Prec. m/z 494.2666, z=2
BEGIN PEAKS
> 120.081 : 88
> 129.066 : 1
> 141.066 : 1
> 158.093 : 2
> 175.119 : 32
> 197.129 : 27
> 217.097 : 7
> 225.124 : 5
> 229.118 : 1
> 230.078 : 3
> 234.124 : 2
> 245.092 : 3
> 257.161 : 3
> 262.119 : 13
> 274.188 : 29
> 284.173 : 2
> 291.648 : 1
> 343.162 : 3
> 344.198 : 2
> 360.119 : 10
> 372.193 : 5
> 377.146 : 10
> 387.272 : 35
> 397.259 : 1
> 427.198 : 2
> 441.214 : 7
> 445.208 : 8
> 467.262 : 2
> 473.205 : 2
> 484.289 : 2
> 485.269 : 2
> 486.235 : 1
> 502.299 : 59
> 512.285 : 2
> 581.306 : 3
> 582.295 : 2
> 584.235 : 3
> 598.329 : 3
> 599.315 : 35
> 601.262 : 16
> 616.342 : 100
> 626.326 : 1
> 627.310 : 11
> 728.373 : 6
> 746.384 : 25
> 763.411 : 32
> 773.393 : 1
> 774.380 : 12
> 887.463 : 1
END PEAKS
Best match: [Gln->pyro-Glu]-QLFNDLVR
Confidence: 0.99
Formula: C45H70N12O13; Error: +0.1 ppm; Share of listed intensity explained: 86%; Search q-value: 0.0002; Protein: Pyruvate kinase (LOC113500423, A0A7E5W8P4); Organism: Trichoplusia ni; Observed mass: 986.519 Da
Peak annotations:
  175.12 y1
  274.19 y2
  387.27 y3
  502.30 y4
  616.34 y5
  763.41 y6
  225.12 b2
  372.19 b3
  486.24 b4
  601.26 b5
  158.09 y1-17
  257.16 y2-17
  484.29 y4-18
  598.33 y5-18
  599.32 y5-17
  746.38 y6-17
  584.24 b5-17
  197.13 a2
  344.20 a3
  229.12 internal DL
  230.08 internal ND
  234.12 internal FN-28
  262.12 internal FN
  343.16 internal NDL
  377.15 internal FND
  120.08 imm(F)

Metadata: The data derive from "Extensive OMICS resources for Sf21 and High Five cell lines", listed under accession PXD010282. Organisms in this study: Spodoptera frugiperda and Trichoplusia ni. Sample conditions: strain: High Five; material: cells; extract: tryptic peptides, high pH reversed-phase prefractionated; method: MaxQuant Andromeda peak list, HCD FTMS. Enzyme used for proteolysis: trypsin. These are deconvoluted peaks, so an ion of higher charge, the precursor included, can appear at its 1+ m/z.